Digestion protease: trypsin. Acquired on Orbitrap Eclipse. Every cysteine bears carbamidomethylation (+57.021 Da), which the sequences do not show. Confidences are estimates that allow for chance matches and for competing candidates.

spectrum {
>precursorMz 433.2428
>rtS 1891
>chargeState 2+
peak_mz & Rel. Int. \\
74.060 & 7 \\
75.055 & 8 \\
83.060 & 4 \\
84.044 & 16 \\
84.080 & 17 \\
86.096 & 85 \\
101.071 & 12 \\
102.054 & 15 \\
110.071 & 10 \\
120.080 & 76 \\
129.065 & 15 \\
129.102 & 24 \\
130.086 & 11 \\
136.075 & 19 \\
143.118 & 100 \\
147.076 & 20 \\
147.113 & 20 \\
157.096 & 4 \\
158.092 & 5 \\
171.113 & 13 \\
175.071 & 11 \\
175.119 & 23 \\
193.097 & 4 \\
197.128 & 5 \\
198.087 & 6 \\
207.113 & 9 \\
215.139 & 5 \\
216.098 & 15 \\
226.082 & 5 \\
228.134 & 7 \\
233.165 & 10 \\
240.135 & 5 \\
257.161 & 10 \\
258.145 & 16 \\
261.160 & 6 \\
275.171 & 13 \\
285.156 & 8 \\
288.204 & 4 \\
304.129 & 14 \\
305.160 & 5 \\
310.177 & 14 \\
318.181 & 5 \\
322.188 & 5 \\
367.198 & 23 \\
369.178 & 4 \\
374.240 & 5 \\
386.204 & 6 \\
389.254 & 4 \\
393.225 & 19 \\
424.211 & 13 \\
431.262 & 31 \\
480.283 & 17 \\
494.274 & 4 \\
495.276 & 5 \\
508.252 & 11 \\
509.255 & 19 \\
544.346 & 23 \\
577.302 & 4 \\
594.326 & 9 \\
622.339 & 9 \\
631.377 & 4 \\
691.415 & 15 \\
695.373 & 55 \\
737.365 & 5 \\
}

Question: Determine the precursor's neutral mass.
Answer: Taking the proton mass 1.00728 off the m/z and then multiplying by 2 gives 864.471 Da.

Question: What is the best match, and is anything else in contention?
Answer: SSFLGVQK
Certainty: 99%

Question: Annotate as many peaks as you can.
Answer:
m/z 86.096: imm(L/I)
m/z 120.080: imm(F)
m/z 431.262: y4+
m/z 129.102: y1-H2O+
m/z 544.346: y5+
m/z 147.076: a2+
m/z 147.113: y1+
m/z 84.080: imm(K-NH3)
m/z 258.145: y2-NH3+
m/z 84.044: imm(Q-NH3)
m/z 691.415: y6+
m/z 304.129: b3-H2O+
m/z 275.171: y2+
m/z 101.071: imm(Q)
m/z 175.071: b2+
m/z 130.086: y1-NH3+
m/z 257.161: y2-H2O+
m/z 285.156: int GVQ
m/z 318.181: int FLG
m/z 374.240: y3+

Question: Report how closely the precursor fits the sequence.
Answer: m/z (calc) = 433.2425; error = +0.6 ppm.

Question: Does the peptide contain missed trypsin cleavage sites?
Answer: Count: 0.

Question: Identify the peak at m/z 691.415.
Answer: At m/z 691.415: y6+, corresponding to the last 6 residues (FLGVQK), charge 1+.